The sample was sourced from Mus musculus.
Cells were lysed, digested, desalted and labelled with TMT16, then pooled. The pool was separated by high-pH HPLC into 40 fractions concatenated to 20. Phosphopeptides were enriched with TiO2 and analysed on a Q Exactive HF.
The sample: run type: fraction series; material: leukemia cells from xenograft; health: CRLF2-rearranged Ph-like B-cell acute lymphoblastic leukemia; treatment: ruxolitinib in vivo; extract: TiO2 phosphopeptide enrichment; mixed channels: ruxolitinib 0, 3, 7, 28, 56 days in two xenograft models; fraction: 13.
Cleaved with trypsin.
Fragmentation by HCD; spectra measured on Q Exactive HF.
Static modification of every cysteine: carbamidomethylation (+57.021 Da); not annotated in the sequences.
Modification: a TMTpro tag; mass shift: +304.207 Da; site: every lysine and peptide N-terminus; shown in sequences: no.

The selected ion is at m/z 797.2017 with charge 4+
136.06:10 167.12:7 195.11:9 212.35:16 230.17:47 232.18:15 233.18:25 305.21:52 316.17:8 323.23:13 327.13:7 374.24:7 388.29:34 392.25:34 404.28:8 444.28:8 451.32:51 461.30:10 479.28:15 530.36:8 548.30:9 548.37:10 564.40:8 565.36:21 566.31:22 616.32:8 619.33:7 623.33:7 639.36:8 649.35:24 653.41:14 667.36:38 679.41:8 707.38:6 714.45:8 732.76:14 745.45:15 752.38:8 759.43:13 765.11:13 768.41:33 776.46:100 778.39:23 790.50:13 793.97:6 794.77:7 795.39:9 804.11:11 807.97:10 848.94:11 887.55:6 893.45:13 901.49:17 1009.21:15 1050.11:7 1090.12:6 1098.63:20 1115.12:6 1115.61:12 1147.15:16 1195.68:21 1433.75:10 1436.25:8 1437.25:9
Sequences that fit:
1. SSSTEPPPPVRQEP(+15.99)APKPNNK | 70%
2. anything else | 30%
Precursor neutral mass: 3184.778 Da
Peak assignments:
y(1)+	451.32
y(2)+	565.36
y(3)+	679.41
y(4)+	776.46
y(6)++	653.41
y(8)++	745.45
y(13)++	1050.11
y(14)+++	732.76
y(15)+++	765.11
b(1)+	392.25
b(2)+	479.28
b(3)+	566.31
b(4)+	667.36
b(6)+	893.45
b(13)++	848.94
b(17)+++	804.11
y(4)-NH3+	759.43
b(3)-H2O+	548.30
b(4)-H2O+	649.35
b(5)-H2O+	778.39
a(4)+	639.36
PP-CO internal	167.12
PP internal	195.11
PK internal	530.36
PPVRQE internal	707.38
P(+15.99)APK internal	714.45
whole tag	305.21